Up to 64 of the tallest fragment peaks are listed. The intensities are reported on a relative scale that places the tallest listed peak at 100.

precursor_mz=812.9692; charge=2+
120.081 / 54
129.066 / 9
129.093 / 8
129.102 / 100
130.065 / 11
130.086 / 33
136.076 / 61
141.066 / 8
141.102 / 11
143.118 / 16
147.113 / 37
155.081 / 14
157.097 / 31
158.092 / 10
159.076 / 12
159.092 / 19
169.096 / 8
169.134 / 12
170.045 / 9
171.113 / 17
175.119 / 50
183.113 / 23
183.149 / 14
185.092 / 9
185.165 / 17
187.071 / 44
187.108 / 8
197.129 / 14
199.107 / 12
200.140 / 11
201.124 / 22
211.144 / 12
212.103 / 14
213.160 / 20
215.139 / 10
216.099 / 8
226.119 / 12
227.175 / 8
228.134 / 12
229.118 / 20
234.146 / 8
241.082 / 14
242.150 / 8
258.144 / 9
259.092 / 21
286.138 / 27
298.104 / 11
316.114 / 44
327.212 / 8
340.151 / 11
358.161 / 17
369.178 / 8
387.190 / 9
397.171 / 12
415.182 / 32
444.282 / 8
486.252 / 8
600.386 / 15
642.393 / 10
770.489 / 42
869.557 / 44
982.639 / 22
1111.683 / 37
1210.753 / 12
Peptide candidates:
  VGEEVEIVGIRPTVK - 0.99
Chemical formula: C72H125N19O23
Calculated mass: 1623.9196 Da
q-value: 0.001
Protein match: Elongation factor Tu (tuf, A0ABX1TV32)
Measured neutral mass: 1623.924 Da
Order not shown by the fragments: V1-G2, G9-I10, P12-V14
Peak annotations: 129.102 (a(2)), 869.557 (y(8)), 316.114 (internal GEE), 770.489 (y(7)), 147.113 (y(1)), 1111.683 (y(10)), 130.086 (y(1)-NH3), 415.182 (b(4)), 157.097 (b(2)), 286.138 (b(3)), 982.639 (y(9)), 358.161 (internal EEV), 600.386 (y(5)), 1210.753 (y(11)), 397.171 (b(4)-H2O), 340.151 (internal EEV-H2O), 298.104 (internal GEE-H2O), 258.144 (a(3)), 387.190 (a(4)), 327.212 (internal GIR), 444.282 (y(4))

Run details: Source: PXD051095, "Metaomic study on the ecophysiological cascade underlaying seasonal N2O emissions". Sample details: organism: wastewater treatment plant microbial community; extract: total protein, tryptic peptides. Peptides were generated by digestion with trypsin. Instrument: Q Exactive Plus; fragmentation: HCD.